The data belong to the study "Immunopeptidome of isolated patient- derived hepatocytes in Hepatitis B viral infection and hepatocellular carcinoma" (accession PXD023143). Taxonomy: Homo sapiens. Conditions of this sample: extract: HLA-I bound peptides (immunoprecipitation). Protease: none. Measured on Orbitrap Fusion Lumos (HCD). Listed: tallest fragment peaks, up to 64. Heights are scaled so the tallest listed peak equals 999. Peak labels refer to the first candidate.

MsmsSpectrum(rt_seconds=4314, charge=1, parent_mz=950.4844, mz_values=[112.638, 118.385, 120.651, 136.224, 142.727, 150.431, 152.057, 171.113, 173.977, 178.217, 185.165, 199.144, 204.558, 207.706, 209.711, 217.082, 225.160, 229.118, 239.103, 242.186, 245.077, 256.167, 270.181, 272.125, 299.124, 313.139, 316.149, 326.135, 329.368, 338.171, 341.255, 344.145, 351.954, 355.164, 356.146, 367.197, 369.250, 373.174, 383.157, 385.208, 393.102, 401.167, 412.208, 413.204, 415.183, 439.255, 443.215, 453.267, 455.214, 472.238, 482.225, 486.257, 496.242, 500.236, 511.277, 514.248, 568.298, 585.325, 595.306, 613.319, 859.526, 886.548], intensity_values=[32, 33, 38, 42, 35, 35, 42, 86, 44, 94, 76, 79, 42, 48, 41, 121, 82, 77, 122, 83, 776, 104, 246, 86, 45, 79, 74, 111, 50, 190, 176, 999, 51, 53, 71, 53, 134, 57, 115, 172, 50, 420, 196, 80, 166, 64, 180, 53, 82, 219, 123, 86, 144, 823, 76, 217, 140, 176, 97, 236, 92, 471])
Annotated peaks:
- int GI, 171.113
- int VV, 199.144
- a2, 217.082
- int EV, 229.118
- y2, 239.103
- b2, 245.077
- int VVG, 256.167
- int VGI, 270.181
- a3, 316.149
- y3, 338.171
- b3, 344.145
- int VVGI, 369.250
- int EVVG, 385.208
- b4, 443.215
- a5, 472.238
- b5-H2O, 482.225
- b5, 500.236
- a6, 585.325
- b6-H2O, 595.306
- b6, 613.319
Leading candidate: DEVVGIVGY [99%]
Calculated mass: 949.4757 Da
Precursor error: +1.5 ppm
Share of listed intensity explained: 55%
Organism: Homo sapiens
Residues the ladder does not order: D1-E2, G8-Y9